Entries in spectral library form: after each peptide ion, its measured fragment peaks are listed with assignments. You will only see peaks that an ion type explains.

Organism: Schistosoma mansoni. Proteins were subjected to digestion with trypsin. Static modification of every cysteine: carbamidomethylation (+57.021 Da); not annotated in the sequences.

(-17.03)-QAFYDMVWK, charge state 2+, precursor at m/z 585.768
(84.04,7) <a1>
(84.08,36) <immonium K-NH3>
(104.05,9) <immonium M>
(120.08,100) <immonium F>
(129.10,31) <y1-H2O>
(130.09,7) <y1-NH3>
(136.08,57) <immonium Y>
(147.11,12) <y1>
(159.09,14) <immonium W>
(333.19,28) <y2>
(563.30,8) <y4>
(678.33,13) <y5>
Confidence: highly likely, 95%

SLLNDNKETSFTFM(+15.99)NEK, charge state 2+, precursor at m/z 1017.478
(147.11,27) <y1>
(173.13,94) <a2>
(201.12,100) <b2>
(228.13,14) <internal LN>
(230.08,8) <internal ND>
(258.14,25) <y2-H2O>
(262.09,11) <internal M(+15.99)N>
(276.16,15) <y2>
(314.21,19) <b3>
(343.16,23) <internal LND>
(344.12,7) <internal NDN>
(373.17,16) <y3-NH3>
(390.20,46) <y3>
(473.24,42) <y4-CH4SO>
(537.23,31) <y4>
(543.28,21) <b5>
(620.31,32) <y5-CH4SO>
(684.30,45) <y5>
(721.35,27) <y6-CH4SO>
(785.35,35) <y6>
(868.42,9) <y7-CH4SO>
(914.46,24) <b8>
(932.42,8) <y7>
(955.46,46) <y8-CH4SO>
(1015.50,9) <b9>
(1019.45,24) <y8>
(1056.50,77) <y9-CH4SO>
(1120.50,68) <y9>
(1185.55,70) <y10-CH4SO>
(1249.54,69) <y10>
(1313.63,24) <y11-CH4SO>
(1377.62,28) <y11>
(1542.70,15) <y13-CH4SO>
(1656.75,16) <y14-CH4SO>
Confidence: almost certain, 99%

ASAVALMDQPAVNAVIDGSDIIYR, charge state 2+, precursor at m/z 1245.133
(175.12,29) <y1>
(212.10,49) <b3-H2O>
(213.16,6) <internal VI>
(217.14,20) <internal LM-CO>
(230.11,7) <b3>
(242.15,6) <internal AVA>
(244.09,6) <internal DQ>
(245.13,17) <internal LM>
(311.17,14) <b4-H2O>
(329.18,22) <b4>
(360.15,6) <internal LMD>
(382.21,6) <b5-H2O>
(400.22,16) <b5>
(495.29,8) <b6-H2O>
(513.30,6) <b6>
(564.35,35) <y4>
(823.43,100) <y7>
(938.45,13) <y8>
(1051.53,21) <y9>
(1150.59,8) <y10>
(1335.68,34) <y12>
(1585.84,7) <y15-NH3>
(1602.84,47) <y15>
(1603.85,67) <y15 isotope>
(1713.88,14) <y16-NH3>
(1845.93,15) <y17>
Confidence: almost certain, 99%